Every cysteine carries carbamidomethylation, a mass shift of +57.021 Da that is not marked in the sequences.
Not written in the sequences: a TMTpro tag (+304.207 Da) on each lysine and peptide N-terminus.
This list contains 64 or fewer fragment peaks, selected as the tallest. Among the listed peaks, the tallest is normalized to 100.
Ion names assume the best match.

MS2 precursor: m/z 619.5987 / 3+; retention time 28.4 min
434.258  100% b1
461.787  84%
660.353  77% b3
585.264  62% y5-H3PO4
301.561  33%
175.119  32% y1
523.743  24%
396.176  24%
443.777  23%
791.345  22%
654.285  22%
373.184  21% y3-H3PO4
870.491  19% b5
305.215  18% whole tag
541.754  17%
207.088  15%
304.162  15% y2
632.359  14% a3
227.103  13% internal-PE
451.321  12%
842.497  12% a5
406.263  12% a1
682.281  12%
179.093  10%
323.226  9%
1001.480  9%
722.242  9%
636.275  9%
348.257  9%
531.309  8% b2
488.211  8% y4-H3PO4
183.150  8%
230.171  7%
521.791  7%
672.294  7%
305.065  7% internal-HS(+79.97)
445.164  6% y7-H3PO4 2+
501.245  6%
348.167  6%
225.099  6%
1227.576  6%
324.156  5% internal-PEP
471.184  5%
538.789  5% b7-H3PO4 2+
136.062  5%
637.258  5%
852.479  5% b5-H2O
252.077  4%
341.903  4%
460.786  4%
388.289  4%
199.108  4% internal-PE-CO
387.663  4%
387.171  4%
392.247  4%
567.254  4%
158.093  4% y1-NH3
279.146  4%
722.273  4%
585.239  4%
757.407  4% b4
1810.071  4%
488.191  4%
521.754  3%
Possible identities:
1. EPEPLHS(+79.97)PDS(+79.97)ER (confidence 99%)
Molecular formula: C66[13C]7H116N18[15N]2O32P2 | Monoisotopic mass: 1855.7715 Da | Bond coverage: 7 of 11 | From protein: Ral GTPase-activating protein subunit alpha-1 (Ralgapa1, Q6GYP7) | Observed mass: 1855.774 Da | Residues whose order the peaks leave open: H6-S10

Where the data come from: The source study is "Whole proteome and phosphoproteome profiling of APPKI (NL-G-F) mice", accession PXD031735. Species of origin: Mus musculus. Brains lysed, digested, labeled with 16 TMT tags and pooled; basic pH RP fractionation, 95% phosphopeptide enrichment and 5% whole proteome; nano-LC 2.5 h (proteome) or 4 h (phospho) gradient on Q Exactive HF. Sample details: material: brain. Cleaved with trypsin. MS instrument: Q Exactive HF | fragmentation: HCD.